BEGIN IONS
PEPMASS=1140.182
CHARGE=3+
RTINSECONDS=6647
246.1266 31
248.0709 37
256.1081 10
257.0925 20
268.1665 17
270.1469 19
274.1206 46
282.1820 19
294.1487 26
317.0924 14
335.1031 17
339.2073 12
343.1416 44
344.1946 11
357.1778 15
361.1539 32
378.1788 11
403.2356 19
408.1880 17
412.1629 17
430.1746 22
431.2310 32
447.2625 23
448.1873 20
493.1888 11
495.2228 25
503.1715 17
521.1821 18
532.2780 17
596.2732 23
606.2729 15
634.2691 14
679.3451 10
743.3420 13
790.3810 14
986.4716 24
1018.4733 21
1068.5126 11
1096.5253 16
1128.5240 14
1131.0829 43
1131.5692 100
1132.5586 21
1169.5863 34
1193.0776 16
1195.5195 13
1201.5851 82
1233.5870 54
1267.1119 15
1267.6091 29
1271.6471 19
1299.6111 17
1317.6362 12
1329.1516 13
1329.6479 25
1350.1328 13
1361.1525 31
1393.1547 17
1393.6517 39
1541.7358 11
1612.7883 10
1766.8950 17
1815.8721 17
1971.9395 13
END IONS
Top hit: WSSC[Carbamidomethyl]ISTMPLGYPFDRPIDM[Oxidation]ASFFTSNM[Oxidation]K, 90%
Mods: carbamidomethylation on C4, oxidation on M20 and oxidation on M28; Elemental formula: C152H224N36O46S4; Monoisotopic mass: 3417.5178 Da; Explained intensity: 55%; Bond coverage: 13 of 28; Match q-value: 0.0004; Observed mass: 3417.524 Da; Stretches of unproven order: W1-S2, S6-M8, P9-L10, G11-Y12, P13-D19, M20-F23, M28-K29
Ions assigned:
ion	m/z
y21-CH4SO^2	1201.5851
y21^2	1233.5870
b2	274.1206
b3-H2O	343.1416
y24^2 isotope	1393.6517
y4-CH4SO	431.2310
b3	361.1539
a2	246.1266
y24-CH4SO^2	1361.1525
y2	294.1487
y4	495.2228
y17-CH4SO^2	986.4716
y5	596.2732
y17^2	1018.4733
internal SSC[Carbamidomethyl]I	448.1873
b4	521.1821
internal SSC[Carbamidomethyl]	335.1031
y24^2	1393.1547
y3	408.1880
b4-H2O	503.1715
y5-CH4SO	532.2780
internal PLG	268.1665
a5	606.2729
b5	634.2691
y19^2	1128.5240
internal SSC[Carbamidomethyl]-H2O	317.0924
y6	743.3420
y17-CH4SO	1971.9395
y10	1195.5195
y3-CH4SO	344.1946
a4	493.1888
y14-CH4SO	1612.7883
y6-CH4SO	679.3451
b2-H2O	256.1081

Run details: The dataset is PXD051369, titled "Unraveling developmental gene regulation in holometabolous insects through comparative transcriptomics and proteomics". organism=Bombyx mori. Cryo-milled whole animals lysed in LDS/DTT, short NuPAGE gel run, in-gel trypsin digestion, C18 StageTips; 50 cm C18 nanoLC, Orbitrap Exploris 480, positive mode, top-20 DDA; MaxQuant LFQ. Recorded for this sample: material: whole animal; time: pupa, day 3 post-pupation; stage: pupa. The enzyme used for digestion was trypsin. Recorded with HCD fragmentation (instrument: Orbitrap Exploris 480).